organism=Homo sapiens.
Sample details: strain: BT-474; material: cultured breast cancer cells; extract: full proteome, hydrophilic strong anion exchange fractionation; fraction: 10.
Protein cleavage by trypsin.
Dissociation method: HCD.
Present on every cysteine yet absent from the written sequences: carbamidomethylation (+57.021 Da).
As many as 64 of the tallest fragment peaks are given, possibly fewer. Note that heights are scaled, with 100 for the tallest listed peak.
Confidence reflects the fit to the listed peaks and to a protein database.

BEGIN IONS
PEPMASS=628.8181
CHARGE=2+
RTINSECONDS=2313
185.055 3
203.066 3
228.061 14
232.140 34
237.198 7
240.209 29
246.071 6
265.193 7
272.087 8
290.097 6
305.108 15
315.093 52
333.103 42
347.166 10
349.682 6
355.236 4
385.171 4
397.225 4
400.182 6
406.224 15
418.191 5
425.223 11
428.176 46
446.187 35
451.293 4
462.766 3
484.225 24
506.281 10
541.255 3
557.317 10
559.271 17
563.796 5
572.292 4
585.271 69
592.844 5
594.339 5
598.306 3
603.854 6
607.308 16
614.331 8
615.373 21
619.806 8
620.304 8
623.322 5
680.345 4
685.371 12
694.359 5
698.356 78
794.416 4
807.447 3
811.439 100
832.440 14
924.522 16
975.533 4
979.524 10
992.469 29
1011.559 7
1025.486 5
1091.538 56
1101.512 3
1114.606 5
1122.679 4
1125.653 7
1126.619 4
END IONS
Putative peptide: (carb)-SDSILLTHDGR - very likely
Elemental formula: C51H85N17O20
Calculated monoisotopic mass: 1255.6157 Da
Error: +4.7 ppm
Neutral mass: 1255.622 Da
Order taken from the database: G10-R11
Peak annotations: 185.055 internal-DS-H2O | 203.066 internal-DS | 228.061 b_2-H2O | 232.140 y_2 | 246.071 b_2 | 305.108 a_3 | 315.093 b_3-H2O | 333.103 b_3 | 347.166 y_3 | 349.682 y_6²⁺ | 406.224 y_7²⁺ | 418.191 a_4 | 428.176 b_4-H2O | 446.187 b_4 | 462.766 y_8²⁺ | 484.225 y_4 | 506.281 y_9²⁺ | 541.255 b_5-H2O | 559.271 b_5 | 563.796 y_10²⁺ | 585.271 y_5 | 619.806 prec-H2O²⁺ | 620.304 prec-NH3²⁺ | 680.345 y_6-H2O | 698.356 y_6 | 794.416 y_7-NH3 | 811.439 y_7 | 924.522 y_8 | 1011.559 y_9 | 1025.486 b_9